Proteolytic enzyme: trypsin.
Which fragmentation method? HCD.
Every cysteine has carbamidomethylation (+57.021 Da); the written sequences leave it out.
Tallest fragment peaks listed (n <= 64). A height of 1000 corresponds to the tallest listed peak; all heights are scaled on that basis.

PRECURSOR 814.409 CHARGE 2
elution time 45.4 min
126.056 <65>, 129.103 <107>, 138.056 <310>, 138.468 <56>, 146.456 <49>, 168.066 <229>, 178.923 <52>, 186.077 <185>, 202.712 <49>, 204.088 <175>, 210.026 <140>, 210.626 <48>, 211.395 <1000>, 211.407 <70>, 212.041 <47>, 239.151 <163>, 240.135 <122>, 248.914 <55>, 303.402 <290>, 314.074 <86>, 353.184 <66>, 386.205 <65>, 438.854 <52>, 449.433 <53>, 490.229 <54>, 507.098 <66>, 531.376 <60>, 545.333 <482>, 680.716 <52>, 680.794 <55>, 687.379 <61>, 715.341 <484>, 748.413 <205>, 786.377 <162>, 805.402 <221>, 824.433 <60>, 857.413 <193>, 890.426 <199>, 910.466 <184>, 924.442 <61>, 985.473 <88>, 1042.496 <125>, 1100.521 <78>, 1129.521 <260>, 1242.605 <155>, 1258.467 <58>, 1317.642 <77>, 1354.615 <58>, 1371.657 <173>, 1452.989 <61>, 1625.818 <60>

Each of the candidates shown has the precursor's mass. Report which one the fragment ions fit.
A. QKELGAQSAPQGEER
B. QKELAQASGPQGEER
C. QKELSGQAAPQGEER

The answer is QKELSGQAAPQGEER, option C.

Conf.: confident
Fragment assignments:
239.151 b2-H2O
240.135 b2-NH3
386.205 b3
490.229 y4
715.341 y6
786.377 y7
805.402 precursor-H2O 2+
824.433 b8-H2O
857.413 y8
985.473 y9
1042.496 y10
1129.521 y11
1242.605 y12
1371.657 y13